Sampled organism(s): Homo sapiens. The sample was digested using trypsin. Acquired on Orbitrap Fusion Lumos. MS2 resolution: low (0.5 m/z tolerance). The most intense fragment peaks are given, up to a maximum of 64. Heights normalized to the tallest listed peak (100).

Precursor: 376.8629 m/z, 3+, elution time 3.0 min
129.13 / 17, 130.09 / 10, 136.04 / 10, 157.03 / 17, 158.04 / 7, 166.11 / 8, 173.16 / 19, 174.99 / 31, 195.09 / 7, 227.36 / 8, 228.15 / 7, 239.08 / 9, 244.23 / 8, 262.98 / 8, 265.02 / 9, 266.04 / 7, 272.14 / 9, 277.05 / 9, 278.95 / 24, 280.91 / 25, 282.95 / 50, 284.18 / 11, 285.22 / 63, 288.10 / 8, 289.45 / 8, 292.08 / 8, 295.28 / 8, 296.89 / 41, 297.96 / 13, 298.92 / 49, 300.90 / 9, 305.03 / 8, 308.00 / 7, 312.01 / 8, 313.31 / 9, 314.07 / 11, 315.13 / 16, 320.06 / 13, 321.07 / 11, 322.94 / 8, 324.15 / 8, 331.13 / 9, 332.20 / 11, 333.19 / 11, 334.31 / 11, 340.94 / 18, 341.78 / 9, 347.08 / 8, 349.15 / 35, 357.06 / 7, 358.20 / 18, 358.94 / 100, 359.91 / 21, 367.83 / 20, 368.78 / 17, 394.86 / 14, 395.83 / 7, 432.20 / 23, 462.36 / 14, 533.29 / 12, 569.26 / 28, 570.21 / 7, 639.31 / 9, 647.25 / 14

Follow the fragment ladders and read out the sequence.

The precursor ion at m/z 376.8629 carries charge 3+, so its neutral mass is 1127.567 Da.

Beginning at water plus a proton (19.018), read the y ions from the C-terminus:
y1 174.99: +155.97 = R
y3 349.15: +174.16 = maybe S + S
y4 462.36: +113.21 = L/I
y5 533.29: +70.93 = A
y6 647.25: +113.96 = N
Delta (MH+ - last y): 481.32 = residues left unassigned

So far the sequence reads [481.32 Da]NAL[174.16 Da]R, with masses in place of the unread parts. Mass does not tell L from I, so L stands for either.

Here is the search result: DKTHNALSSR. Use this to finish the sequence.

The gap of 481.32 is DKTH, calculated 481.228.
The gap of 174.16 is SS, calculated 174.064.
Total: 1127.568 Da calculated, 1127.567 Da from the precursor.

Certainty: 99%
Ions assigned:
  298.92 b5++
  349.15 y3
  174.99 y1
  173.16 b3++
  462.36 y4
  647.25 y6
  533.29 y5
  331.13 y3-H2O